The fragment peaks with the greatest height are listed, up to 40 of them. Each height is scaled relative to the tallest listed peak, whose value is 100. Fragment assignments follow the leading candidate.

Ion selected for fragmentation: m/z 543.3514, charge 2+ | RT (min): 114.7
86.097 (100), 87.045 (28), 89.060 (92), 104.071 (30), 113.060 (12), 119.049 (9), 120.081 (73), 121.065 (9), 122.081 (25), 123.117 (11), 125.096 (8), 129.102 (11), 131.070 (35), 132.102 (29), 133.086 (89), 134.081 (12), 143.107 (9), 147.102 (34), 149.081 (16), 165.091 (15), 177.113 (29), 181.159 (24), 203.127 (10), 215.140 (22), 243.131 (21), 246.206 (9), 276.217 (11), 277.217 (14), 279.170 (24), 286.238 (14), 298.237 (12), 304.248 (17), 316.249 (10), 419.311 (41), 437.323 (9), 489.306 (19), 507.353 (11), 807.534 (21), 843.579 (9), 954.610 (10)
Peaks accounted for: 132.102 (y1 +L), 279.170 (y2 +F), 489.306 (y4 +PL), 843.579 (y7 +LKI), 243.131 (b2 +IE), 807.534 (b7), 954.610 (b8 +F), 215.140 (a2), 86.097 (L/I immonium), 120.081 (F immonium)
Hits:
1) IELKIPLFL (99%)
Mods: none
Monoisotopic mass: 1084.6896 Da
Share of listed intensity explained: 33%
Cleavages seen: 4 of 8
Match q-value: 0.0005
Protein's organism: Homo sapiens
Precursor neutral mass: 1084.688 Da
Order not fixed by the main ion series: I1-E2, L3-I5, P6-L7

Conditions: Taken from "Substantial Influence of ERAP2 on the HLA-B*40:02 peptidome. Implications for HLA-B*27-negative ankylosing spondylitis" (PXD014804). Species sampled: Homo sapiens. HLA class I peptides immunopurified from 1x10^9 cells with W6/32 antibody, eluted with 1% TFA, 5 kDa filtered; Reprosil C18-Aqua capillary column, 180 min 7-40% acetonitrile gradient, Q Exactive Plus data-dependent MS/MS. Digestion protocol: none (no protease). Peptide fragmentation: HCD.